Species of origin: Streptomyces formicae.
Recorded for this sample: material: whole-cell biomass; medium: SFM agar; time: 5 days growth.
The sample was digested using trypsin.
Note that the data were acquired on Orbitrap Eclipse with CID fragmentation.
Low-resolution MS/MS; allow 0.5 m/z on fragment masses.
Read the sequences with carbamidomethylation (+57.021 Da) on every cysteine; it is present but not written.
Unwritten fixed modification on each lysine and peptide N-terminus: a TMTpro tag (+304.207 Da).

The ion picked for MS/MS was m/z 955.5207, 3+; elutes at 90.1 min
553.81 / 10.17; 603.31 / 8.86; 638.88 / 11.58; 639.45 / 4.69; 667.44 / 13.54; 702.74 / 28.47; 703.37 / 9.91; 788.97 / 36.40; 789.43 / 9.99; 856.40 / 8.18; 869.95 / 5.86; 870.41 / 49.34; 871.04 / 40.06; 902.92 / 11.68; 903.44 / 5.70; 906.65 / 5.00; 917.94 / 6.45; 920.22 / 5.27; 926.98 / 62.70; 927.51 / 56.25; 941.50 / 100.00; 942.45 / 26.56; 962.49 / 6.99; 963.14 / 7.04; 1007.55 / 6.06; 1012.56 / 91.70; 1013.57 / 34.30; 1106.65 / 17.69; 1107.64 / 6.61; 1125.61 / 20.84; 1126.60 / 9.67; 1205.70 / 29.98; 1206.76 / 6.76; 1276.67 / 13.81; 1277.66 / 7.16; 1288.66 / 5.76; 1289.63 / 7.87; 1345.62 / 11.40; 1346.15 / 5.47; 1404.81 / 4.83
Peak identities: y8 941.50; y9 1012.56; y10 1125.61; y11 1288.66; b7 1007.55; b8 1106.65; b8^2 553.81; b9 1205.70; b9^2 603.31; b10 1276.67; b10^2 638.88; b11^2 667.44; b12 1404.81; b12^2 702.74; b14^2 788.97; b15^2 870.41; b16^2 926.98; b17^2 962.49; b23^2 1289.63; b16-H2O^2 917.94; y12 or b24^2 1345.62; y8 M+1 942.45; y9 M+1 1013.57; y10 M+1 1126.60; b9 M+1 1206.76; b10 M+1 1277.66
Possible peptides: {"AVVQTGFVVAGADGYIAPAEEQVLR": "good"}
Formula: C123[13C]7H207N31[15N]2O39; Calculated mass: 2863.5404 Da; Precursor mass error: -0.1 ppm; Cleavages seen: 11 of 24; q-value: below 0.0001; From protein: Putative tellurium resistance protein (KY5_7943c, A0A291QML5); Taxon: Streptomyces formicae; Stretches of unproven order: A1-F7, D13-G14, P18-V23, L24-R25